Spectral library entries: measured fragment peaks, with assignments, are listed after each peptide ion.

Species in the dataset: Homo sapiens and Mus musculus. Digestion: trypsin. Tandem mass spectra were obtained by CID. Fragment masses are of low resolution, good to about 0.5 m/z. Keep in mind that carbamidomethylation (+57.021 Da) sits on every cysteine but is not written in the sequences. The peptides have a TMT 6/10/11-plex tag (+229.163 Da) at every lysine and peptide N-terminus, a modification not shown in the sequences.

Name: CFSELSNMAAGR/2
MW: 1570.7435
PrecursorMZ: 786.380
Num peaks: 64
362.19 17 a1
390.28 22 b1
399.27 10
473.40 12
509.31 19 a2
537.48 15
599.86 31
647.52 10
706.22 12 y7
710.63 14
722.88 14
732.85 11
740.84 13
741.92 15
745.53 10
748.06 13
750.12 11
751.03 10
753.32 54 b4
754.34 86
755.58 15
756.71 17
758.35 16
759.35 13
762.38 14
763.19 11
765.52 18
767.24 10
768.21 46
769.61 15
771.31 32
773.28 18
774.45 15
775.60 17
776.64 11
777.74 100 p-H2O++
805.71 10
819.19 25 y8
819.92 17
831.06 13
851.07 15
858.43 10
866.36 20 b5
870.32 12
878.86 12
880.90 11
892.02 11
928.93 9
953.42 13 b6
959.38 10
966.79 11
1035.42 13 y10
1036.58 15
1052.61 11
1067.58 19 b7
1079.46 10
1182.35 36 y11
1269.49 14 b9
1413.23 14
1414.15 35
1415.26 17
1416.28 12
1417.23 22
1418.17 17
ID confidence: almost certain